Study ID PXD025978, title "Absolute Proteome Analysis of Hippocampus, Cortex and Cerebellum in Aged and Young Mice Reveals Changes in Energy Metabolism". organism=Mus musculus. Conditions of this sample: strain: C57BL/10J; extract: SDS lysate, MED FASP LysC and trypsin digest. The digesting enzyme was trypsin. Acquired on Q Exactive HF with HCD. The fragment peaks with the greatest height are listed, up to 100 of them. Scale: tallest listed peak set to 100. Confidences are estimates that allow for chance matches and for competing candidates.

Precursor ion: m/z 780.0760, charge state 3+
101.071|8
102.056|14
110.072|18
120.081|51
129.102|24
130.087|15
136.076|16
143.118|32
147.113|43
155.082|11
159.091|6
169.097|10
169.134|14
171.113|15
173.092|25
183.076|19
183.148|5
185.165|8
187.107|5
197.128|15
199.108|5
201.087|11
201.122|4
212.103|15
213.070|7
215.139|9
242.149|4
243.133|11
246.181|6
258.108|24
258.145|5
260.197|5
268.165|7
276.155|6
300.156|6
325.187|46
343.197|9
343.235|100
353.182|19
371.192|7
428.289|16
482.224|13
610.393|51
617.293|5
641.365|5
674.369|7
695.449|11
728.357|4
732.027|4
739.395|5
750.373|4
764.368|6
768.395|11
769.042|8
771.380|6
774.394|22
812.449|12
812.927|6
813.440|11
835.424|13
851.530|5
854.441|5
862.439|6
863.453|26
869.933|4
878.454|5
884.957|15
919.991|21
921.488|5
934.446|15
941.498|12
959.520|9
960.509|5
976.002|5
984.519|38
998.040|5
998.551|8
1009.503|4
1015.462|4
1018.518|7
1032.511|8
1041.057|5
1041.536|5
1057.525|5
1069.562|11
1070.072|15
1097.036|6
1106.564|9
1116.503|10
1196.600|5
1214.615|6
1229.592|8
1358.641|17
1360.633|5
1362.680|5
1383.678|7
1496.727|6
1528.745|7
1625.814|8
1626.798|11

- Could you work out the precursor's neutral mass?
  2337.206 Da, from (m/z − 1.00728) × 3.

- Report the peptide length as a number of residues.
  21 residues long.

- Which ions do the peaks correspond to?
  147.113 [y(1)] | 246.181 [y(2)] | 343.235 [y(3)] | 610.393 [y(6)] | 812.449 [y(8)] | 959.520 [y(9)] | 739.395 [y(13)++] | 812.927 [y(14)++] | 863.453 [y(15)++] | 919.991 [y(16)++] | 984.519 [y(17)++] | 1041.057 [y(18)++] | 1069.562 [y(19)++] | 201.087 [b(2)] | 258.108 [b(3)] | 371.192 [b(4)] | 129.102 [y(1)-H2O] | 130.087 [y(1)-NH3] | 854.441 [y(15)-H2O++] | 976.002 [y(17)-NH3++] | 183.076 [b(2)-H2O] | 353.182 [b(4)-H2O] | 482.224 [b(5)-H2O] | 1214.615 [b(11)-H2O] | 1362.680 [b(12)-NH3] | 102.056 [a(1)] | 173.092 [a(2)] | 343.197 [a(4)] | 774.394 [p-NH3+++] | 143.118 [int GI-CO] | 169.097 [int PA] | 169.134 [int VP-CO] | 171.113 [int GI] | 197.128 [int VP] | 215.139 [int IT] | 242.149 [int AGI] | 243.133 [int IE] | 268.165 [int PAV] | 300.156 [int GIE] | 101.071 [immonium Q] | 120.081 [immonium F] | 1070.072 [y(19)++ isotope]

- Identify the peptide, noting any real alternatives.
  {"EAGIEITFRQSFFSDPAVPVK": 0.99}

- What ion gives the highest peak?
  At m/z 343.235 the ion is y(3), which denotes the last 3 residues (PVK), charge 1+.

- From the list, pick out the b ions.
  b2, b3 and b4.

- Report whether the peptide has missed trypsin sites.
  Yes, 1; the enzyme did not cut after R9.